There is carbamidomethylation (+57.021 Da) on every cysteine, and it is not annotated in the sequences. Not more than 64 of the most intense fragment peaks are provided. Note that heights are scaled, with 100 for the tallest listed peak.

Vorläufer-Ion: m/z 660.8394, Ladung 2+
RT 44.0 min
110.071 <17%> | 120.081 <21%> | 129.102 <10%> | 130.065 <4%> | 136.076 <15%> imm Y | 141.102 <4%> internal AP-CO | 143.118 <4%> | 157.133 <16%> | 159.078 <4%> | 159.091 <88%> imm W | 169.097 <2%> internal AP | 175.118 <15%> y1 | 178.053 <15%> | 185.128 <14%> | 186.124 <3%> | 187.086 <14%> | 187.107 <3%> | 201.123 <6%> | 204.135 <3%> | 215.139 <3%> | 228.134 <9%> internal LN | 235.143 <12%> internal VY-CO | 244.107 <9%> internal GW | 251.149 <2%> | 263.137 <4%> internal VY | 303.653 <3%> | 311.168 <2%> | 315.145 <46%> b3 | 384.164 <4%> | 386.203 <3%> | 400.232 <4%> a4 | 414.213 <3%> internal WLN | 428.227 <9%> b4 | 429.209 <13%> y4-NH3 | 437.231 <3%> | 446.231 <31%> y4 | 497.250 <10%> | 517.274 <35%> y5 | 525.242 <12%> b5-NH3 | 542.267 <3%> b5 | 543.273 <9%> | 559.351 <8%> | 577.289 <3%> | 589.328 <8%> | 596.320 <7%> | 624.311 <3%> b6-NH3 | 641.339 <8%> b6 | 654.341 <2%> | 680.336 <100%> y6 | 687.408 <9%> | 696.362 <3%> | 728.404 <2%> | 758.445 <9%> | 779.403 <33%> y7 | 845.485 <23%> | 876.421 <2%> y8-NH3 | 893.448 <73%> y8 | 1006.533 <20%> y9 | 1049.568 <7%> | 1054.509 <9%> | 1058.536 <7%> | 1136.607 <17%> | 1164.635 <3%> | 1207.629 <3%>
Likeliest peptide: AGWLNVYAPSSR
Match confidence: high, 99%
Molecular formula: C60H89N17O17 | Mass error: +1.5 ppm | Explained intensity: 65% | Source protein: Glycosyl transferase (RAM_05160, A0A9R0U6D8) | Protein positions: 205-216 | Order not shown by the fragments: A1-W3, P9-S11
Likely interfering peptide: IASGFSAQLSALR (2+), giving 185.128 is b2, 559.351 is y5, 687.408 is y6, 758.445 is y7, 845.485 is y8, 1049.568 is y10, 1136.607 is y11

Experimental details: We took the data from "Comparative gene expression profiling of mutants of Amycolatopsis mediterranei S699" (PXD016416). In terms of species, the sample is from Amycolatopsis mediterranei S699. Sample conditions: material: cells. Protease for the digest: trypsin. These spectra were measured on Q Exactive.